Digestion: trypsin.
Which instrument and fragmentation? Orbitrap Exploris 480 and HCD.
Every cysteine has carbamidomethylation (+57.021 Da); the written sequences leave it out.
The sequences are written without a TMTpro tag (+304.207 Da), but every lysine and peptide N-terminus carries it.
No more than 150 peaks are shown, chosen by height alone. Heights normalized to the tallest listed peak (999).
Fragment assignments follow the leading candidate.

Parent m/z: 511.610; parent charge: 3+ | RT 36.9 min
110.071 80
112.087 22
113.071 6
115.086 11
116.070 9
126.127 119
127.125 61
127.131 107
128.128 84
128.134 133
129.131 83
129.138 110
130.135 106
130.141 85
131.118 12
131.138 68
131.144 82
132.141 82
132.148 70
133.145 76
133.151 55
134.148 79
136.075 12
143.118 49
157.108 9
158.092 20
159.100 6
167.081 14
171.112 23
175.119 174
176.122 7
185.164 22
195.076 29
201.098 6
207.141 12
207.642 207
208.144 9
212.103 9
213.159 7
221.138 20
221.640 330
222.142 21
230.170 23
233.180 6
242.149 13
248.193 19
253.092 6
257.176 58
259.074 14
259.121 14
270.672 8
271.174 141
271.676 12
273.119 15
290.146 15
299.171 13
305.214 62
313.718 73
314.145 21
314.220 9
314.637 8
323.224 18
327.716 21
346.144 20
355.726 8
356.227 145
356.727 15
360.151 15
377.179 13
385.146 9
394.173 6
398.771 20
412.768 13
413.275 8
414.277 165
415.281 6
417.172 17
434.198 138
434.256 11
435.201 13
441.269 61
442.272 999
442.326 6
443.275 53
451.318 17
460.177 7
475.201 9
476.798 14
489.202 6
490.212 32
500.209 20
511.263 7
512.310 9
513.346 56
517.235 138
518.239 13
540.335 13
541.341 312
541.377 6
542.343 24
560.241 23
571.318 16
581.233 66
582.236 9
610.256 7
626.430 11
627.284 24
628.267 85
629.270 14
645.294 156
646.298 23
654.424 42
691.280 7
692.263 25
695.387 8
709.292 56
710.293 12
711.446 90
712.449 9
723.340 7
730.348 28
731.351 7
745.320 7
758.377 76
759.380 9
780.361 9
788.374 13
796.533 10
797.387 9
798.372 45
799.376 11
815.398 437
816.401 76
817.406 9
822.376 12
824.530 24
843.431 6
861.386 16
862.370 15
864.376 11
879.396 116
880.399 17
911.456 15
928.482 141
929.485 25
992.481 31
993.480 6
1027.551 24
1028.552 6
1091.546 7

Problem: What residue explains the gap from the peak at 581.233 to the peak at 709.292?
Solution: The match is glutamine (Q): gap 128.059, residue mass 128.059.

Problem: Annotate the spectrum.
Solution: 110.071 [Imm-H] | 112.087 [Imm-R-NH3] | 126.127 [tag reporter] | 127.125 [tag reporter] | 127.131 [tag reporter] | 128.128 [tag reporter] | 128.134 [tag reporter] | 129.131 [tag reporter] | 129.138 [tag reporter] | 130.135 [tag reporter] | 130.141 [tag reporter] | 131.138 [tag reporter] | 131.144 [tag reporter] | 132.141 [tag reporter] | 132.148 [tag reporter] | 133.145 [tag reporter] | 133.151 [tag reporter] | 134.148 [tag reporter] | 143.118 [internal IG-CO] | 157.108 [y1-H2O] | 158.092 [y1-NH3] | 171.112 [internal IG] | 175.119 [y1] | 176.122 [y1 13C] | 185.164 [internal VI-CO] | 213.159 [internal VI] | 221.640 [b1^2+] | 222.142 [b1^2+ 13C] | 242.149 [internal LQ] | 271.174 [b2^2+] | 271.676 [b2^2+ 13C] | 273.119 [y2-NH3] | 290.146 [y2] | 299.171 [internal GLQ] | 305.214 [tag ion] | 327.716 [b3^2+] | 346.144 [y6-H2O^2+] | 356.227 [b4^2+] | 356.727 [b4^2+ 13C] | 360.151 [y3-NH3] | 377.179 [y3] | 412.768 [b5^2+] | 414.277 [a1] | 415.281 [a1 13C] | 417.172 [y4-NH3] | 434.198 [y4] | 435.201 [y4 13C] | 442.272 [b1] | 443.275 [b1 13C] | 476.798 [b6^2+] | 513.346 [a2] | 517.235 [y5-CH4SO] | 518.239 [y5-CH4SO 13C] | 541.341 [b2] | 542.343 [b2 13C] | 581.233 [y5] | 582.236 [y5 13C] | 626.430 [a3] | 645.294 [y6-CH4SO] | 646.298 [y6-CH4SO 13C] | 654.424 [b3] | 691.280 [y6-H2O] | 692.263 [y6-NH3] | 709.292 [y6] | 710.293 [y6 13C] | 711.446 [b4] | 712.449 [b4 13C] | 758.377 [y7-CH4SO] | 759.380 [y7-CH4SO 13C] | 796.533 [a5] | 815.398 [y8-CH4SO] | 816.401 [y8-CH4SO 13C] | 817.406 [y8-CH4SO 13C2] | 822.376 [y7] | 824.530 [b5] | 861.386 [y8-H2O] | 862.370 [y8-NH3] | 879.396 [y8] | 880.399 [y8 13C] | 928.482 [y9-CH4SO] | 929.485 [y9-CH4SO 13C] | 992.481 [y9] | 993.480 [y9 13C] | 1027.551 [y10-CH4SO] | 1028.552 [y10-CH4SO 13C] | 1091.546 [y10]

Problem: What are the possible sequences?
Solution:
1. HVIGLQM[+15.9949]GSN[+0.9840]R: 99%